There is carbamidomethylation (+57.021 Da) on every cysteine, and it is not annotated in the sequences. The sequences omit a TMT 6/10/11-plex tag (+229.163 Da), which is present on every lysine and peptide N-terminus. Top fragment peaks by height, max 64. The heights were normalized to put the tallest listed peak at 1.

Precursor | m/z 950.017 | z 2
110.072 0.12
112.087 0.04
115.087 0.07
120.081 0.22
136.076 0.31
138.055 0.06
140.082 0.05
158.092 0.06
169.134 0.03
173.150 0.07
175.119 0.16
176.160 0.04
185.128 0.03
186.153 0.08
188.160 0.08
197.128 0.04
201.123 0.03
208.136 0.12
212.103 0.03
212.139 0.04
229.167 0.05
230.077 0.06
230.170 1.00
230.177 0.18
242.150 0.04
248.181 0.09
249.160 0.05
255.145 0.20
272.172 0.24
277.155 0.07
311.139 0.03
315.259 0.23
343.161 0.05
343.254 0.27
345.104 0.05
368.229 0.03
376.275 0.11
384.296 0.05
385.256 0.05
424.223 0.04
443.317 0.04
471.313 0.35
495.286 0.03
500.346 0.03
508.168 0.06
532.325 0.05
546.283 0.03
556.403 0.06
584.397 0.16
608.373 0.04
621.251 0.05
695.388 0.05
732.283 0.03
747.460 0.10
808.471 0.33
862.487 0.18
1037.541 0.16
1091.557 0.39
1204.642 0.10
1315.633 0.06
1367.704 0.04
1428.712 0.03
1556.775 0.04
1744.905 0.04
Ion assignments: R-NH3 immonium at 112.087; F immonium at 120.081; Y immonium at 136.076; y1-NH3 at 158.092; y1 at 175.119; int DN at 230.077; intact tag at 230.170; int QL at 242.150; int LY-CO at 249.160; y2-NH3 at 255.145; y2 at 272.172; int LY at 277.155; int YF at 311.139; a1 at 315.259; int NDI at 343.161; b1 at 343.254; int DND at 345.104; y3-NH3 at 368.229; y3 at 385.256; int IYF at 424.223; a2 at 443.317; b2 at 471.313; int YDND at 508.168; y4 at 532.325; a3 at 556.403; b3 at 584.397; y5 at 695.388; b4 at 747.460; y6 at 808.471; b5 at 862.487; y8 at 1037.541; b7 at 1091.557; b8 at 1204.642; y10 at 1315.633; b9 at 1367.704; y11 at 1428.712; y12 at 1556.775
Top candidate: IQLYDNDIYFIPR 99%
Elemental formula: C87[13C]4H136N19[15N]O24; Calculated monoisotopic mass: 1898.0141 Da; Protein: Lysine-specific demethylase RSBN1L (RSBN1L, Q6PCB5); Residues: 657-669; Organism: Homo sapiens; Precursor neutral mass: 1898.019 Da

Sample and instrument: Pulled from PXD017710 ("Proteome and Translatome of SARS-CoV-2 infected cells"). This sample is of Homo sapiens origin. Sample details: run type: fraction series; material: cells; fraction: 5. Proteolysis was carried out with trypsin. Fragmentation by HCD; spectra measured on Q Exactive HF.